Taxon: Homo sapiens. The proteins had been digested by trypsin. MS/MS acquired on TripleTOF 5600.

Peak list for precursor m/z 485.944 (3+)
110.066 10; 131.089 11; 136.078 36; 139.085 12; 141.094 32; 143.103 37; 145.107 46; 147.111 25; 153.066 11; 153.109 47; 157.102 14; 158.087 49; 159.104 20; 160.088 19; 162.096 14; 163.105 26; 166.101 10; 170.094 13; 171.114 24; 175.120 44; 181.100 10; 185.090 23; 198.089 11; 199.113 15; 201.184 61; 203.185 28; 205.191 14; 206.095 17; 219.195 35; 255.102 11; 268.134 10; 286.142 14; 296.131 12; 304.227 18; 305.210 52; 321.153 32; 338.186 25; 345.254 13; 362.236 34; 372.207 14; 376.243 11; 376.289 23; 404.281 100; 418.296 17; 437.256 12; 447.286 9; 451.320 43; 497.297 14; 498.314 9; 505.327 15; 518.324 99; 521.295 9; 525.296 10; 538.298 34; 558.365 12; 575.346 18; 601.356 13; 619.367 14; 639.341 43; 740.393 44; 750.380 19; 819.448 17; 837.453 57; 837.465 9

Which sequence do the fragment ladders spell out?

The precursor is at m/z 485.944, its charge is 3+, and its neutral mass is 1454.810 Da.

y ladder from the C-terminus, baseline water + proton = 19.018:
y1 175.120: +156.102 = R
y2 338.186: +163.066 = Y
y3 437.256: +99.070 = V
y4 538.298: +101.042 = T
y5 639.341: +101.043 = T
y6 740.393: +101.052 = T
y7 837.453: +97.060 = P
Last y ion to whole peptide (MH+): 618.36 = a gap, not read here

The b series is read from the N-terminus and starts from a proton (1.007):
b1 404.281: +403.274 = V with the terminal +304.21
b2 518.324: +114.043 = N
b3 619.367: +101.043 = T

For the matched peptide, [+304.2054]-VNTPTTTVYR, the calculated mass is 1454.804 Da.

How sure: confident
Fragment annotation: {"y_1": 175.120, "y_2": 338.186, "y_3": 437.256, "y_4": 538.298, "y_5": 639.341, "y_6": 740.393, "y_7": 837.453, "b_1": 404.281, "b_2": 518.324, "b_3": 619.367, "y_2-NH3": 321.153, "y_7-H2O": 819.448, "b_3-H2O": 601.356, "a_1": 376.289, "immonium Y": 136.078}